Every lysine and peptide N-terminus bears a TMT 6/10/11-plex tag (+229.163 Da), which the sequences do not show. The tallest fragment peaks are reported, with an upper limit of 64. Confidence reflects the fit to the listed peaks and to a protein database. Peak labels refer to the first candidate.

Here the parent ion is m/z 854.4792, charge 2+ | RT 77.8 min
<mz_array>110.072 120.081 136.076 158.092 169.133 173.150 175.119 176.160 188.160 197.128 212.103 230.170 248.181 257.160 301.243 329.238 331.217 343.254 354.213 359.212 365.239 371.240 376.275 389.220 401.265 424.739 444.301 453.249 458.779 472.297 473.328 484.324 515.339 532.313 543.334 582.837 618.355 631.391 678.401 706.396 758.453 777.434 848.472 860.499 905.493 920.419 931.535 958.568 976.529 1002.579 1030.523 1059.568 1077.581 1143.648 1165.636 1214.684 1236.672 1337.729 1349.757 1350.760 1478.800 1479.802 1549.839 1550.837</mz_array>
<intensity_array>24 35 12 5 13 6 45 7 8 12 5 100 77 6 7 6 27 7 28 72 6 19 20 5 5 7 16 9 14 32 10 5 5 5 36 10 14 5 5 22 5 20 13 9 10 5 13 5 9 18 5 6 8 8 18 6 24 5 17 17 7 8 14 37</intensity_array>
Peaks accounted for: 175.119 = y1; 371.240 = y3; 484.324 = y4; 631.391 = y5; 860.499 = y8; 931.535 = y9; 1002.579 = y10; 1165.636 = y11; 1236.672 = y12; 1349.757 = y13; 359.212 = b1; 472.297 = b2; 543.334 = b3; 706.396 = b4; 777.434 = b5; 848.472 = b6; 905.493 = b7; 976.529 = b8; 1077.581 = b9; 1337.729 = b11; 158.092 = y1-NH3; 257.160 = y2-NH3; 354.213 = y3-NH3; 1059.568 = b9-H2O; 331.217 = a1; 444.301 = a2; 515.339 = a3; 678.401 = a4; 169.133 = PV-CO internal; 197.128 = PV internal; 120.081 = Imm-F; 136.076 = Imm-Y; 230.170 = whole tag; 1350.760 = y13 iso1
Peptide call: EIAYAAGATFLPVR (firm, 99%)
PTMs: only the fixed ones; Matched intensity: 66%; Cleavages seen: 12 of 13; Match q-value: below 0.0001
Probable co-eluting peptide: KVDDFTALAGQTVTLQAAVR/3 at m/z 854.82, with 758.453 = y7; 958.568 = y9; 1143.648 = y11; 1214.684 = y12

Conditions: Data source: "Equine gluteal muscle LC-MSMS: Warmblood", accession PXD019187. The biological material was derived from Equus caballus. Digestion was done with trypsin. Instrument of acquisition: Q Exactive HF.